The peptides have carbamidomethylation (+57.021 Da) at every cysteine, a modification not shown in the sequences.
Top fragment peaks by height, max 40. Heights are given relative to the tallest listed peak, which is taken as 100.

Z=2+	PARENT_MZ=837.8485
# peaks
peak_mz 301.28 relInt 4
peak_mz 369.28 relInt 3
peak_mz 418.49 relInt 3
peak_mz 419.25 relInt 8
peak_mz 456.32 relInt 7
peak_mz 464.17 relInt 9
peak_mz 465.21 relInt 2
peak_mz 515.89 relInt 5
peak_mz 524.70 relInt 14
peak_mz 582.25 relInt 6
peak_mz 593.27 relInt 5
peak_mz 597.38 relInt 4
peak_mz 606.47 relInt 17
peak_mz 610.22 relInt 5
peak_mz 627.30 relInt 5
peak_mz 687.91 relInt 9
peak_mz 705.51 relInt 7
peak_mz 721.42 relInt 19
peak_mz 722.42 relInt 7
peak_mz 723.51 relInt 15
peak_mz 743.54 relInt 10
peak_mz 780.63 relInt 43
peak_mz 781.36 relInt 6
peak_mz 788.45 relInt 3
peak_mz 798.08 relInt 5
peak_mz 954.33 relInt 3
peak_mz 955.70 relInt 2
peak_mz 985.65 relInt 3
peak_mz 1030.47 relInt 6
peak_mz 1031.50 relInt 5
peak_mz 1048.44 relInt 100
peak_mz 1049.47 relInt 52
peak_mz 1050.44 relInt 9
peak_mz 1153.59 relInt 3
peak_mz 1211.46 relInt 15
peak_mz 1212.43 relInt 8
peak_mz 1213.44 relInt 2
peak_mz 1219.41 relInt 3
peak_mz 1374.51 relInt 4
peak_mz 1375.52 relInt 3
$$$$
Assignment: DGQYYPDDQHSHGR (firm)
Formula: C70H95N23O26; Share of listed intensity explained: 79%; Bonds covered: 8 of 13; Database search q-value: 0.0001; Taxon: Mus musculus
Peaks accounted for:
m/z 301.28: b3
m/z 369.28: y3
m/z 456.32: y4
m/z 464.17: b4
m/z 465.21: b4 isotope
m/z 524.70: y9 2+
m/z 593.27: y5
m/z 597.38: y10-H2O 2+
m/z 606.47: y10 2+
m/z 610.22: b5-NH3
m/z 627.30: b5
m/z 687.91: y11 2+
m/z 721.42: y6
m/z 722.42: y6 isotope
m/z 780.63: y13 2+
m/z 954.33: b8
m/z 1030.47: y9-H2O
m/z 1048.44: y9
m/z 1049.47: y9 isotope
m/z 1211.46: y10
m/z 1212.43: y10 isotope
m/z 1219.41: b10
m/z 1374.51: y11
m/z 1375.52: y11 isotope

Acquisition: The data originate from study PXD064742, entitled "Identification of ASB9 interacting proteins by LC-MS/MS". organism=Mus musculus. Experimental condition: material: testis lysate; treatment: immunoprecipitation with anti-ASB9 antibody; extract: ASB9 immunoprecipitate, in-gel digest. Proteins were proteolysed with trypsin. Recorded on LTQ Orbitrap Velos. Fragments were measured at unit resolution, so match them within 0.5 m/z.